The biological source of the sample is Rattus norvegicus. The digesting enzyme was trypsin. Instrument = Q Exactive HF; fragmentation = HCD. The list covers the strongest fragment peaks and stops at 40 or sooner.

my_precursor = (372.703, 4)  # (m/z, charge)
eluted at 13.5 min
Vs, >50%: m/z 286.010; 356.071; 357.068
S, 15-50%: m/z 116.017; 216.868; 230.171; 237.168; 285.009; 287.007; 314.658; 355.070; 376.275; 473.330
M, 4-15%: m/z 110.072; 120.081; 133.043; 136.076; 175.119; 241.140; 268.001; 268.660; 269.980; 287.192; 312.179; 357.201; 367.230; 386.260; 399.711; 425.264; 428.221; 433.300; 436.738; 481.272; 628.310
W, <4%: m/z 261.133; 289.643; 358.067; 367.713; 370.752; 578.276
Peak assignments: 376.275 is y1 +K[+229.1629], 473.330 is y2 +P, 237.168 is y2++, 367.230 is b1 +[+229.1629]-H, 481.272 is b2 +N, 241.140 is b2++, 628.310 is b3 +M[+15.9949], 314.658 is b3++, 399.711 is b5++ +LG, 428.221 is b6++ +G, 110.072 is imm. H, 133.043 is imm. C(cam), 230.171 is cleaved tag
Candidates, best first:
#1 [+229.1629]-HNM[+15.9949]LGGC[+57.0215]PK[+229.1629]: 0.99
Formula: C57[13C]8H108N16[15N]2O17S2 | Intensity explained: 31% | Source protein: Glutathione S-transferase class-mu 26 kDa isozyme (P08515) | Taxon: Schistosoma japonicum | Residues whose order the peaks leave open: L4-G5